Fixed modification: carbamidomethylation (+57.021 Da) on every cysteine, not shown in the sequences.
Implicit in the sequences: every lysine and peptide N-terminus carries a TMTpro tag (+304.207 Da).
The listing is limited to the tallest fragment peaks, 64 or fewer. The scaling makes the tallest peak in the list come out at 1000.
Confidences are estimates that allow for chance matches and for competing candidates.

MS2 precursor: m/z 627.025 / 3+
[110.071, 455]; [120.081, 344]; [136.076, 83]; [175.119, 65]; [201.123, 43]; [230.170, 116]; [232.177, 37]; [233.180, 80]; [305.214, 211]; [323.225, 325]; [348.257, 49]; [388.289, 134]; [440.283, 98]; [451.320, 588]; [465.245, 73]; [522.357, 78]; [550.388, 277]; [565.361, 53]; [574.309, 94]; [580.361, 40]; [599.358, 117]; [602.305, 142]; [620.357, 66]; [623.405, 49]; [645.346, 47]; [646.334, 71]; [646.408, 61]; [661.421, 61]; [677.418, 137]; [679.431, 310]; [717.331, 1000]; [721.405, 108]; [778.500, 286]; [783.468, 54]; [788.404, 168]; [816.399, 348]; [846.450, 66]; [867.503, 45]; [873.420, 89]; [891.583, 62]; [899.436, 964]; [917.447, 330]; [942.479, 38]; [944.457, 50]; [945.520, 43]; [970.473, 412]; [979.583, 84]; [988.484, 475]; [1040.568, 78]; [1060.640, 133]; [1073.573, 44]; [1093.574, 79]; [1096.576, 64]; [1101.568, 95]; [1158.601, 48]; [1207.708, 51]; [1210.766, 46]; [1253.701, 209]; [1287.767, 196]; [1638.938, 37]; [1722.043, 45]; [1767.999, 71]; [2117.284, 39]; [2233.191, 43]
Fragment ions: b3 (717.331), b5-18 (899.436), y1 (451.320), b6 (988.484), imm H (110.071), b6-18 (970.473), b4 (816.399), b5 (917.447), y3 (679.431), y4 (778.500), y2 (550.388), tag ion (305.214), a4 (788.404), b2 (602.305), b7 (1101.568), a2 (574.309), b1 (465.245), y5 (891.583), y3-18 (661.421), a7 (1073.573), VT internal (201.123)
Candidates, best first:
1. CHDVTAIVEVK | 99%
Formula: C70[13C]14H141N17[15N]4O24S
Calculated monoisotopic mass: 1878.0530 Da
Matched intensity: 63%
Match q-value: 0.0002
Protein match: Secreted frizzled-related protein 3 (Frzb, A6HMM9)
Location: 210-220
Organism: Rattus norvegicus
Measured neutral mass: 1878.053 Da
Order taken from the database: none

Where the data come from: Source species: Rattus norvegicus. Experimental condition: material: hippocampus; time: aged (70 weeks old at start); tmt mix: ethanol gavage and water gavage rats; fraction: 24. The sample was digested using trypsin. MS/MS acquired on Q Exactive HF.